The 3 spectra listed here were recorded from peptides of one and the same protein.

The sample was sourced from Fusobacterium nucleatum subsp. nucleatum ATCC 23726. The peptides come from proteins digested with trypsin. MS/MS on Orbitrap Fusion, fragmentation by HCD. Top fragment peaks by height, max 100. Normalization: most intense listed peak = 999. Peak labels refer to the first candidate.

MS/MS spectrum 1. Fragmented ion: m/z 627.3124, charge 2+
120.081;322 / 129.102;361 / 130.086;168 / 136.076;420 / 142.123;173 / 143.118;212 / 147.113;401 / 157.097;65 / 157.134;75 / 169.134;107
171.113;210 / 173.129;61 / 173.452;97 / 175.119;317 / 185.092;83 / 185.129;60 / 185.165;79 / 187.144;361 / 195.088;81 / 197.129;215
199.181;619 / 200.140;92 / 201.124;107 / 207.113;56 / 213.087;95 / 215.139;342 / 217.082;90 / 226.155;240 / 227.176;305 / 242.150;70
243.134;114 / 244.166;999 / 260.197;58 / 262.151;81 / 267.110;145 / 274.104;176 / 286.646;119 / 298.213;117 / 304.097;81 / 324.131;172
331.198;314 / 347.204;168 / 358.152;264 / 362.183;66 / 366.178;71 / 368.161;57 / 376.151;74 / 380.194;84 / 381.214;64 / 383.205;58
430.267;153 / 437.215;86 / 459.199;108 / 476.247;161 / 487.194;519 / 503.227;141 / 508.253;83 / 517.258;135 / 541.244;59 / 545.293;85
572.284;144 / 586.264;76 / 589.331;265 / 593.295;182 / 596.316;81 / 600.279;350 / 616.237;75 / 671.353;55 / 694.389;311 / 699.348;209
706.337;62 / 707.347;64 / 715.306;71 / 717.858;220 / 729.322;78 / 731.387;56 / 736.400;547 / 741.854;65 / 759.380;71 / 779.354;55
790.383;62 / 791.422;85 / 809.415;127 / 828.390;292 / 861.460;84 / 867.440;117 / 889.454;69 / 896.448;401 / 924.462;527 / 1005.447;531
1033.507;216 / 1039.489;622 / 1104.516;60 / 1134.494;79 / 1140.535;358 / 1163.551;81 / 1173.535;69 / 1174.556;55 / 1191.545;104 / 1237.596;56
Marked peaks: 175.119 = y1 | 347.204 = y3 | 476.247 = y4 | 589.331 = y5 | 736.400 = y6 | 867.440 = y7 | 924.462 = y8 | 1039.489 = y9 | 1140.535 = y10 | 215.139 = b2 | 197.129 = b2-H2O | 187.144 = a2 | 274.104 = internal TDG | 304.097 = internal DGM | 120.081 = imm(F)
Sequences that fit:
1. ITDGMFLETAR: 0.99
Probably co-isolated: YGHEIVEIEPERVNYMDVSPK (4+, m/z 626.81): 147.113 = y1 | 244.166 = y2 | 331.198 = y3 | 358.152 = b3 | 430.267 = y4 | 487.194 = b4 | 545.293 = y5 | 600.279 = b5 | 699.348 = b6 | 828.390 = b7

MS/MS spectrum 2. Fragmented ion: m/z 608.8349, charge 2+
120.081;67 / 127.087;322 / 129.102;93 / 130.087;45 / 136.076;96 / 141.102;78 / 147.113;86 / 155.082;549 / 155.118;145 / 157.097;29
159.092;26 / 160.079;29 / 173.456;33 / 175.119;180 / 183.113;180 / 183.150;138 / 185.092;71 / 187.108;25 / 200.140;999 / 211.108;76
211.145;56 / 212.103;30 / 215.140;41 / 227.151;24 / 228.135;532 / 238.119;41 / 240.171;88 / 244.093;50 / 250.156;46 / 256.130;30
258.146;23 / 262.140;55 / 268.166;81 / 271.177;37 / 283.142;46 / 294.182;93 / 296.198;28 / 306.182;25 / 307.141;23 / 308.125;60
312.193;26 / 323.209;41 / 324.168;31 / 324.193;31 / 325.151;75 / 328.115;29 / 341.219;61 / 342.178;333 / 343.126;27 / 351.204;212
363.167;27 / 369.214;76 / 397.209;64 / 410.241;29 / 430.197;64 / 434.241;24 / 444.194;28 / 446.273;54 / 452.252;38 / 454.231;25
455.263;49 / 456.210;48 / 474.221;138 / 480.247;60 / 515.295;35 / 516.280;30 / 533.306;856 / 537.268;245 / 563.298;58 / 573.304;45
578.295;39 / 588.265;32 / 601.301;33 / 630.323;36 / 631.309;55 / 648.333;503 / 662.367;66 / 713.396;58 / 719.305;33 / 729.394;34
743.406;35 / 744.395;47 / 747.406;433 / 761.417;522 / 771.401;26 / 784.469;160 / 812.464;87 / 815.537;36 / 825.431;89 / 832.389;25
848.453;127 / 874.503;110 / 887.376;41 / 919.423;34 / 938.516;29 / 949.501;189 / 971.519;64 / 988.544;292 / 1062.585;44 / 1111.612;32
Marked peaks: 147.113 = y1 | 294.182 = y2 | 351.204 = y3 | 480.247 = y4 | 537.268 = y5 | 747.406 = y7 | 848.453 = y8 | 949.501 = y9 | 1062.585 = y10 | 155.082 = b2 | 268.166 = b3 | 369.214 = b4 | 129.102 = y1-H2O | 130.087 = y1-NH3 | 729.394 = y7-H2O | 250.156 = b3-H2O | 452.252 = b5-H2O | 127.087 = a2 | 240.171 = a3 | 341.219 = a4 | 244.093 = internal GEG | 312.193 = internal PIT | 397.209 = internal PIGE | 454.231 = internal PIGEG | 601.301 = internal PIGEGF | 120.081 = imm(F)
Sequences that fit:
1. GPITTPIGEGFK: 0.99

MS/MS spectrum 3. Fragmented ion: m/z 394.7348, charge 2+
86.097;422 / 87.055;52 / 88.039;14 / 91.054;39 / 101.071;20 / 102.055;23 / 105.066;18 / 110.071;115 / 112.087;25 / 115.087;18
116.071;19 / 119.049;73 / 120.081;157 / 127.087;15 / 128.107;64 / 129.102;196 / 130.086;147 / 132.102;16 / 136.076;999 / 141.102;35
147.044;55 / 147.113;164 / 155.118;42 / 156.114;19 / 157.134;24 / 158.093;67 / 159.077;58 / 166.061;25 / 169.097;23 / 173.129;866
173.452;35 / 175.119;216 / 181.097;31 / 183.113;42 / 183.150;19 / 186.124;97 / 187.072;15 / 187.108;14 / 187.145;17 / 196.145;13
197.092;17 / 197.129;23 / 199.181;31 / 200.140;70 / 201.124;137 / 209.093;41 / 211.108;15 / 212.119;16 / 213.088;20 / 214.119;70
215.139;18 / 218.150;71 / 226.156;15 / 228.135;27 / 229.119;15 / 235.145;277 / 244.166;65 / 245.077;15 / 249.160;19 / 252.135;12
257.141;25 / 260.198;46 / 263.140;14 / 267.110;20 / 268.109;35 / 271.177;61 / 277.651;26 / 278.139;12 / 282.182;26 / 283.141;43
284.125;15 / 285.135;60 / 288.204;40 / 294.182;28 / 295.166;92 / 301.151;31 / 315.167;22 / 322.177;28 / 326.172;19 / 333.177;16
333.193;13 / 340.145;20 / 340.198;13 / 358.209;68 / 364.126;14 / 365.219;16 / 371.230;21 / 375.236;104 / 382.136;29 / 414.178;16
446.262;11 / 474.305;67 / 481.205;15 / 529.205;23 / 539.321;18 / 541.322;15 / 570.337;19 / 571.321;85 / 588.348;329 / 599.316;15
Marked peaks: 175.119 = y1 | 288.204 = y2 | 375.236 = y3 | 474.305 = y4 | 588.348 = y5 | 201.124 = b2 | 315.167 = b3 | 158.093 = y1-NH3 | 271.177 = y2-NH3 | 358.209 = y3-NH3 | 570.337 = y5-H2O | 571.321 = y5-NH3 | 183.113 = b2-H2O | 173.129 = a2 | 283.141 = internal NVS-H2O | 301.151 = internal NVS | 86.097 = imm(L/I) | 87.055 = imm(N) | 112.087 = imm(R-NH3)
Sequences that fit:
1. SINVSLR: 0.99

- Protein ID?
  Putative isocitrate dehydrogenase, NAD-dependent (icd, D5RBR5).

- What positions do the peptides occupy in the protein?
  GPITTPIGEGFK (67-78), SINVSLR (79-85), ITDGMFLETAR (178-188).

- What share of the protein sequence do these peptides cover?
  Coverage = 30/333 residues = 9%.